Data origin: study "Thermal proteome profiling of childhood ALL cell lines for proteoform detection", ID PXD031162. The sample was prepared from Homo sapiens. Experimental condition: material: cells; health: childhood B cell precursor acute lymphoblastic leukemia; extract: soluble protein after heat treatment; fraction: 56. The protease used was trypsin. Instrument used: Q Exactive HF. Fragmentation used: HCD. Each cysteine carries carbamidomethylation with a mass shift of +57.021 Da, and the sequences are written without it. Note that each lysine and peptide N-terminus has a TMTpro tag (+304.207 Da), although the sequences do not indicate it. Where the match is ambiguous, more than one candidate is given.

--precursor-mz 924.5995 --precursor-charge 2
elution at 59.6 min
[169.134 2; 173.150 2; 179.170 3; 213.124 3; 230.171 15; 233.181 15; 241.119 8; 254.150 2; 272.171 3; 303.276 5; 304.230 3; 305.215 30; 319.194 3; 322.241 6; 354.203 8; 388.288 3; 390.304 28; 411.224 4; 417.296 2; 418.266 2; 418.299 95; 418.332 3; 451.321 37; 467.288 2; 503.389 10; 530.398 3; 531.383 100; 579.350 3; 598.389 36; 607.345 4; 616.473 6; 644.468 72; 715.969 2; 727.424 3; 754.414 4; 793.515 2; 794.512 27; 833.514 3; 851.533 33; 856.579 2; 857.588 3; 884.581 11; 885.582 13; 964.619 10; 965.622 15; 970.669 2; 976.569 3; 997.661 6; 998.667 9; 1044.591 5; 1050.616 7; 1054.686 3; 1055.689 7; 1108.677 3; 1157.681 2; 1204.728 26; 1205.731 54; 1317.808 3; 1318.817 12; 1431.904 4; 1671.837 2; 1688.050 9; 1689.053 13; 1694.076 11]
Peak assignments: 451.321: y1+ +K; 598.389: y2+ +F; 794.512: y4+ +PV; 851.533: y5+ +G; 964.619: y6+ +L; 1204.728: y8+ +PE[+14.0157]; 1317.808: y9+ +L; 418.299: b1+ +L; 531.383: b2+ +I; 644.468: b3+ +L; 884.581: b5+ +PE[+14.0157]; 997.661: b6+ +L; 1054.686: b7+ +G; 390.304: a1+; 503.389: a2+; 616.473: a3+; 856.579: a5+; 213.124: int(PE[+14.0157]-CO); 241.119: int(PE[+14.0157]); 254.150: int(GPV); 354.203: int(LPE[+14.0157]); 411.224: int(PE[+14.0157]LG); 467.288: int(ILPE[+14.0157]); 607.345: int(PE[+14.0157]LGPV); 305.215: tag ion
Ranked matches:
#1 LILPE[+14.0157]LGPVFK, 85%
#2 none of these, 15%
Mods: methylation on E5; Formula: C78[13C]14H152N14[15N]4O20; Precursor mass error: +3.4 ppm; Share of listed intensity explained: 68%; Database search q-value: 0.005; Species: Homo sapiens; Observed mass: 1847.184 Da; Order not shown by the fragments: P4-E5, P8-V9